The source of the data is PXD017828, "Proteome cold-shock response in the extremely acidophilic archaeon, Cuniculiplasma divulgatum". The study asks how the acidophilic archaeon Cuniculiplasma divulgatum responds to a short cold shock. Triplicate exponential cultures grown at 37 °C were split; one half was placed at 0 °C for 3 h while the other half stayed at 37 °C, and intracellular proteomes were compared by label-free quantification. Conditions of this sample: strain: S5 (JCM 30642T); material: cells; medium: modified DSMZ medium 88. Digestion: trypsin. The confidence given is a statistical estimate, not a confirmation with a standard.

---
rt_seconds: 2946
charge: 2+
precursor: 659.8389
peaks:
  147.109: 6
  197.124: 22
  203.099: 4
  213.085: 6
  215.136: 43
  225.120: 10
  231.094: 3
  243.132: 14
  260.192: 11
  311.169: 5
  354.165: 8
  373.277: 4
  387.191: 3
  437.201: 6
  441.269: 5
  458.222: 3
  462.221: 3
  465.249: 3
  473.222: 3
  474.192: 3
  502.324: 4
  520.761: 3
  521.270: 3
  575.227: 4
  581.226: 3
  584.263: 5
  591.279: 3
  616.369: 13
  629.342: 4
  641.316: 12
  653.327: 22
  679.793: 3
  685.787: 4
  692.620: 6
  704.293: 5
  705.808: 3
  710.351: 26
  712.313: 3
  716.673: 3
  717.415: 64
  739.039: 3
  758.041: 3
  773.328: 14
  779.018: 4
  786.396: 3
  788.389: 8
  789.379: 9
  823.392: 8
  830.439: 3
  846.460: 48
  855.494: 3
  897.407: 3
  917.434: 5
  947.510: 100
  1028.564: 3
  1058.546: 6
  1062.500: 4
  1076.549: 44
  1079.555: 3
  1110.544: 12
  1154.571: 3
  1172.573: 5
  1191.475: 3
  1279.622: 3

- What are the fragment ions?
  y2 +LK: 260.192
y3 +I: 373.277
y4 +E: 502.324
y5 +N: 616.369
y6 +T: 717.415
y7 +E: 846.460
y8 +T: 947.510
y9 +E: 1076.549
b2 +EL: 243.132
b4 +ET: 473.222
b10: 1172.573
y8-H2O(2+): 465.249
y9-H2O: 1058.546
b2-H2O: 225.120
b3-H2O: 354.165
b5-H2O: 584.263
b10-H2O: 1154.571
a2: 215.136
TNEI internal: 458.222

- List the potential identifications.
  ELETETNEILK (99%)